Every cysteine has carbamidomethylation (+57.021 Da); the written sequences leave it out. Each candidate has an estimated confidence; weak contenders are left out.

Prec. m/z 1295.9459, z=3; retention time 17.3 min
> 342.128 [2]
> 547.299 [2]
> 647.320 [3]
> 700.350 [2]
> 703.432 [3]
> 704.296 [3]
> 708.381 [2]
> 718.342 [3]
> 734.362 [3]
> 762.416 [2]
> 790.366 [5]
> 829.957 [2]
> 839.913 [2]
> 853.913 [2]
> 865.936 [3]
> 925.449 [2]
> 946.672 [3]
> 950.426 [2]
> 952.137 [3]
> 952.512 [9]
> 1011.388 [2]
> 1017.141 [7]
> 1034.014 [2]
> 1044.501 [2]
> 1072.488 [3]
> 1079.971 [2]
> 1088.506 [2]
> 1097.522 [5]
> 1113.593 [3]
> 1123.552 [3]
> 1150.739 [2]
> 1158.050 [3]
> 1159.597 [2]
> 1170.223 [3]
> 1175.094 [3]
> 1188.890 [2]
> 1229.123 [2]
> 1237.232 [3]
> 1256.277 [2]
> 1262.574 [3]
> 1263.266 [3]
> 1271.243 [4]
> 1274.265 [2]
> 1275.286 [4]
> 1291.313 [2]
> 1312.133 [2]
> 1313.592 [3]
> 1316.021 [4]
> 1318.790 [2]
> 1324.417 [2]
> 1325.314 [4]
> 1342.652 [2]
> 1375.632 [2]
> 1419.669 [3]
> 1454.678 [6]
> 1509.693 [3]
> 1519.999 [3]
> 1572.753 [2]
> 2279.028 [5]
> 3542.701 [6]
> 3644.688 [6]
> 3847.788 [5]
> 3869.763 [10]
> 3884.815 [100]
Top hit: KQVTLTCM(ox)VTDFMPEDIYVEWTNN(deam)GKTELNYK isolated at M+1 (45%) or KQVTLTCM(ox)VTDFMPEDIYVEWTNNGKTELNYK isolated at M+2 (5%) or something unlisted (50%)
Deamidation and a 13C precursor both add about 1 Da.
Annotated peaks under the best match:
647.320 → b11++
790.366 → y13-H2O++
839.913 → y14-H2O++
952.512 → y8+
1044.501 → y17++
3884.815 → p+

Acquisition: The sample was obtained from Saccharomyces cerevisiae. Phosphoproteomics of budding yeast comparing wild-type and pho85 deletion cells expressing GAL1-driven WHI7-HA induced with beta-estradiol. Whi7 was immunoprecipitated and phosphopeptides were enriched to find Pho85-dependent phosphorylation. Experimental condition: genotype: wild type. The protease here was trypsin.